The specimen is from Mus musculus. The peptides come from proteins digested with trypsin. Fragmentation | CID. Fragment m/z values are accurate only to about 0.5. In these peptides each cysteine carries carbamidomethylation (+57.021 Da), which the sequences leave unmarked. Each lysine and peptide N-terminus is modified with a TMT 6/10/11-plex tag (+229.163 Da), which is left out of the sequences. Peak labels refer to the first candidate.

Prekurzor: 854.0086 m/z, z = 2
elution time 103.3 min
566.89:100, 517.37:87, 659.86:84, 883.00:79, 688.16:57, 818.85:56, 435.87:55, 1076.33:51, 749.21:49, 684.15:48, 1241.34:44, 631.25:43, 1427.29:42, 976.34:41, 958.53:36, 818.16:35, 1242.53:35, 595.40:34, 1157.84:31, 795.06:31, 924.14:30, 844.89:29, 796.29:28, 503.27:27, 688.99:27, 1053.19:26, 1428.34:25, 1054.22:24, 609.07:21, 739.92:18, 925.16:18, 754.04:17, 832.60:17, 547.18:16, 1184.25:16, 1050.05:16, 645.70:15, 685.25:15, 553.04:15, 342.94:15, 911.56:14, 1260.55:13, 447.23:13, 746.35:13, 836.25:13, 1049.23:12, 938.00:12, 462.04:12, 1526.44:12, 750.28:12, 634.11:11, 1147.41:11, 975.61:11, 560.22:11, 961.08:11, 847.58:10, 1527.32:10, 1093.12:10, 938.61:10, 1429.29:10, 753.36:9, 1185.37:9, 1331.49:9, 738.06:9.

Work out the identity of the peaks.
y2+ (447.23) | b3-H2O+ (503.27) | y3+ (560.22) | y4+ (631.25) | b4+ (634.11) | y5+ (746.35) | b5+ (749.21) | b5+ M+1 (750.28) | p-H2O++ (844.89) | y7+ (958.53) | b8+ (1076.33) | b9+ (1147.41) | b10+ (1260.55) | b11+ (1331.49)

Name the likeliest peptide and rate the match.
GFSIDVLDALAK [near certain]

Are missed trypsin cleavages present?
No missed sites.

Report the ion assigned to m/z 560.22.
The peak at m/z 560.22 is y3+: the last 3 residues (LAK), charge 1+.

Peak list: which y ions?
y2, y3, y4, y5 and y7.